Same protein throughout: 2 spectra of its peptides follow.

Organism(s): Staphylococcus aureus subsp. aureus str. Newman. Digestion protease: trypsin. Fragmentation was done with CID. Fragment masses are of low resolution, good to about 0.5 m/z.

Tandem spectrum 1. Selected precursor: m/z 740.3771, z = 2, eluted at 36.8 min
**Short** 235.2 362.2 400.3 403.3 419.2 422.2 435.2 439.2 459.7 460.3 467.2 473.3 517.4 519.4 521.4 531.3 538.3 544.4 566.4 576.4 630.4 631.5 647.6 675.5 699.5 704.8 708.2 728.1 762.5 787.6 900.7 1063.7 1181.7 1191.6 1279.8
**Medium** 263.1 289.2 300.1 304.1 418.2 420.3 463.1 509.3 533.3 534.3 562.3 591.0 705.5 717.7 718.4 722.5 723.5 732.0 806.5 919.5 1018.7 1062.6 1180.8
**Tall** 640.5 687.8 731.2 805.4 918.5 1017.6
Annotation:
m/z 289.2: y3 +GGR
m/z 418.2: y4 +E
m/z 533.3: y5 +D
m/z 718.4: y6 +K(+57.02)
m/z 805.4: y7 +S
m/z 403.3: y7²⁺
m/z 918.5: y8 +L
m/z 1017.6: y9 +V
m/z 509.3: y9²⁺
m/z 1180.8: y10 +Y
m/z 591.0: y10²⁺
m/z 1279.8: y11 +V
m/z 640.5: y11²⁺
m/z 300.1: b3 +AEV
m/z 463.1: b4 +Y
m/z 562.3: b5 +V
m/z 675.5: b6 +L
m/z 762.5: b7 +S
m/z 1062.6: b9 +K(+57.02)D
m/z 1191.6: b10 +E
m/z 400.3: y4-H2O
m/z 787.6: y7-H2O
m/z 544.4: b5-H2O
m/z 435.2: a4
m/z 731.2: prec-H2O²⁺
m/z 419.2: y4 iso1
m/z 806.5: y7 iso1
m/z 919.5: y8 iso1
m/z 1018.7: y9 iso1
m/z 1063.7: b9 iso1
m/z 1181.7: y10 iso1
Candidate: AEVYVLSK(+57.02)DEGGR [85%]; alternatively something else [15%]

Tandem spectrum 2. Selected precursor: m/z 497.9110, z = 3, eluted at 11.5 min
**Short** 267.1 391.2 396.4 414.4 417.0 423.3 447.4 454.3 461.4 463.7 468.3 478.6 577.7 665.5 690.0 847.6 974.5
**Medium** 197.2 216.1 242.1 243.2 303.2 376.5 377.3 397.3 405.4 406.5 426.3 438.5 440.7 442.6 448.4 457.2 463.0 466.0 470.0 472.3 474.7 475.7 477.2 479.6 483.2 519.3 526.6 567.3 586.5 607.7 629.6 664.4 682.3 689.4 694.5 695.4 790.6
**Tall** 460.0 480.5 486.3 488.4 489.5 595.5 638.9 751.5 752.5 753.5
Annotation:
m/z 519.3: y4
m/z 638.9: y10²⁺
m/z 426.3: y10³⁺
m/z 689.4: y11²⁺ +T
m/z 460.0: y11³⁺
m/z 216.1: b2 +NT
m/z 682.3: b6
m/z 664.4: b6-H2O
m/z 303.2: y2 or b3
m/z 586.5: b10-H2O²⁺ or y9-H2O²⁺
m/z 595.5: y9²⁺ or b10²⁺
Candidate: NTSHIEYQTDKR [99%]

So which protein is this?
Elongation factor Tu (tuf, A6QEK0).

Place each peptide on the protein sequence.
NTSHIEYQTDKR (64-75), AEVYVLSKDEGGR (307-319).

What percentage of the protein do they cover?
A total of 25 of 394 residues (6%).